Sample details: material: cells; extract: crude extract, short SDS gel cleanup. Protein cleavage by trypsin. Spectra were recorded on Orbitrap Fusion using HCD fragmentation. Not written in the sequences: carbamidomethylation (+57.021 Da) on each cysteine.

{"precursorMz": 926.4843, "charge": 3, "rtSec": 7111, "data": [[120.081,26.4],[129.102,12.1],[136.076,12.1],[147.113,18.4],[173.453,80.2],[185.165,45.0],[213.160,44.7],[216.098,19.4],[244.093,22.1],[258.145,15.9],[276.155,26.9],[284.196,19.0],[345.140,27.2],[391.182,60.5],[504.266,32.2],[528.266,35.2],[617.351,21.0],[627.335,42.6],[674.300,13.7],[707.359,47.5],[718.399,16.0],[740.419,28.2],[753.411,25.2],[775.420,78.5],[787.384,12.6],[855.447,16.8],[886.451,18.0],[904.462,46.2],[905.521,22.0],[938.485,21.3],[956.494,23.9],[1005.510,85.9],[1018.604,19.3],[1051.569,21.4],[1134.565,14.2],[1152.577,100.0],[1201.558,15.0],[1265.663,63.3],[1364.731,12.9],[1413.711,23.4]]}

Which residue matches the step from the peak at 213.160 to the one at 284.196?
The spacing of 71.036 matches alanine (A), whose residue mass is 71.037.

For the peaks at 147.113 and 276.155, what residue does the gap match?
The step is 129.042; glutamate (E) has residue mass 129.043 and matches it.

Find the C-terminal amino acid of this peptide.
Lysine, i.e. K.

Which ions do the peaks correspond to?
| m/z | ion |
|---|---|
| 147.11 | y1 +K |
| 276.16 | y2 +E |
| 391.18 | y3 +D |
| 504.27 | y4 +I |
| 617.35 | y5 +L |
| 718.40 | y6 +T |
| 775.42 | y7 +G |
| 904.46 | y8 +E |
| 1005.51 | y9 +T |
| 1152.58 | y10 +F |
| 1265.66 | y11 +L |
| 1364.73 | y12 +V |
| 213.16 | b2 +VL |
| 284.20 | b3 +A |
| 528.27 | b5 +ED |
| 627.34 | b6 +V |
| 740.42 | b7 +I |
| 855.45 | b8 +D |
| 956.49 | b9 +T |
| 1413.71 | b13 |
| 129.10 | y1-H2O |
| 258.15 | y2-H2O |
| 886.45 | y8-H2O |
| 1134.57 | y10-H2O |
| 938.49 | b9-H2O |
| 1051.57 | b10-H2O |
| 185.17 | a2 |
| 216.10 | int TN |
| 244.09 | int NE |
| 345.14 | int TNE |
| 120.08 | imm(F) |

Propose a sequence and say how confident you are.
VLAEDVIDTITNEVLFTEGTLIDEK
Confidence: 99%

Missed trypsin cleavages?
No.

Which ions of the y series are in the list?
y1, y2, y3, y4, y5, y6, y7, y8, y9, y10, y11 and y12.